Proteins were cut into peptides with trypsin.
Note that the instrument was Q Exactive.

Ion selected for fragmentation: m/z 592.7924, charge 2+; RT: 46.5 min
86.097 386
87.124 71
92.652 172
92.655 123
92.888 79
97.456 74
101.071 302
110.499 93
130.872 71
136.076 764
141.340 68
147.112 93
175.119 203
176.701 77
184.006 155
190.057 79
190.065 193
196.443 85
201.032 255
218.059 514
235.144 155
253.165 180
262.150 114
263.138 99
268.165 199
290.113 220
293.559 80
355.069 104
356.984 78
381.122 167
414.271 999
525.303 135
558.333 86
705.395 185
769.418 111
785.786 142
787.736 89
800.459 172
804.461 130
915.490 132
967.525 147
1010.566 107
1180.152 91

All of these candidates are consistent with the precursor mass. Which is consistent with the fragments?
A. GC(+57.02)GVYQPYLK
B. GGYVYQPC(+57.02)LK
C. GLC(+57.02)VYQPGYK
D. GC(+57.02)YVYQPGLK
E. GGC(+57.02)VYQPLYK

GC(+57.02)YVYQPGLK, candidate D.

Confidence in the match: secure, 99%
Marked peaks: 86.097 = Imm-L/I, 101.071 = Imm-Q, 136.076 = Imm-Y, 147.112 = y1, 190.065 = a2, 218.059 = b2, 235.144 = int YV-CO, 263.138 = int YV, 268.165 = int PGL, 381.122 = b3, 414.271 = y4, 525.303 = y5-NH3, 705.395 = y6, 804.461 = y7, 967.525 = y8